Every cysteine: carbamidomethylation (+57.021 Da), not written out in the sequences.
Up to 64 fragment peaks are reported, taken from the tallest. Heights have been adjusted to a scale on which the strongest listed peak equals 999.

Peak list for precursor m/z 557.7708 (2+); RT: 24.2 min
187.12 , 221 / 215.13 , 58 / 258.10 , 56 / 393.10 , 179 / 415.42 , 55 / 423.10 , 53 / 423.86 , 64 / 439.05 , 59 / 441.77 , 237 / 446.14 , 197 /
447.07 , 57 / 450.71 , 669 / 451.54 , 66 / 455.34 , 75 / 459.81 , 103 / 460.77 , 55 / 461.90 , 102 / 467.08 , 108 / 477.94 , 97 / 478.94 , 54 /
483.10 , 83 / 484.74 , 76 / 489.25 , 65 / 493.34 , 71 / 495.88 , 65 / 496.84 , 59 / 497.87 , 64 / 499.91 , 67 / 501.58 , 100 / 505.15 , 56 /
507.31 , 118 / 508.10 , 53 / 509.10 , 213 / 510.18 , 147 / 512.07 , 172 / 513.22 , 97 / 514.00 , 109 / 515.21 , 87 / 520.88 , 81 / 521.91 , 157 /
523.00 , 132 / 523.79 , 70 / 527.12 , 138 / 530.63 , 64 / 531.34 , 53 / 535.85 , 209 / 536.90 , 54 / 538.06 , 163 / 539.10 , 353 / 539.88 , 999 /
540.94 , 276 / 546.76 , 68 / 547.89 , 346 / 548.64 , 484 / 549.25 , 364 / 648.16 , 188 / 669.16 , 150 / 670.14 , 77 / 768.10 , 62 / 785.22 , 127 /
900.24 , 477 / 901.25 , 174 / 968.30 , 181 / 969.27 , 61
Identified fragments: 446.14 [y4], 648.16 [y6], 785.22 [y7], 393.10 [y7(2+)], 900.24 [y8], 450.71 [y8(2+)], 507.31 [y9(2+)], 215.13 [b2], 467.08 [b4], 669.16 [b6], 968.30 [b9], 258.10 [y2-H2O], 441.77 [y8-H2O(2+)], 187.12 [a2], 439.05 [a4], 548.64 [parent-H2O(2+)], 447.07 [y4+i], 670.14 [b6+i], 901.25 [y8+i], 969.27 [b9+i]
Suggested sequence: TIDHSDVAEK
Reliability: 99%
Modifications: none
Formula: C46H75N13O19
Calculated mass: 1113.5302 Da
Precursor mass error: -2.8 ppm
Intensity explained: 40%
Bond coverage: 6 of 9
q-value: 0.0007
Protein: Uncharacterized protein (PMACD_LOCUS7842, A0A821SST4)
Position in protein: 534-543
Residues whose order the peaks leave open: S5-D6, V7-E9

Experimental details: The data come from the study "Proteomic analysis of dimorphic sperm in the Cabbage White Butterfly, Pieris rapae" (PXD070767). The analysed material came from Pieris rapae rapae. Experimental condition: health: wild-caught adult male. Proteins were subjected to digestion with trypsin. The spectra come from Orbitrap Fusion Lumos, and fragmentation was by CID. Fragment tolerance: 0.5 m/z.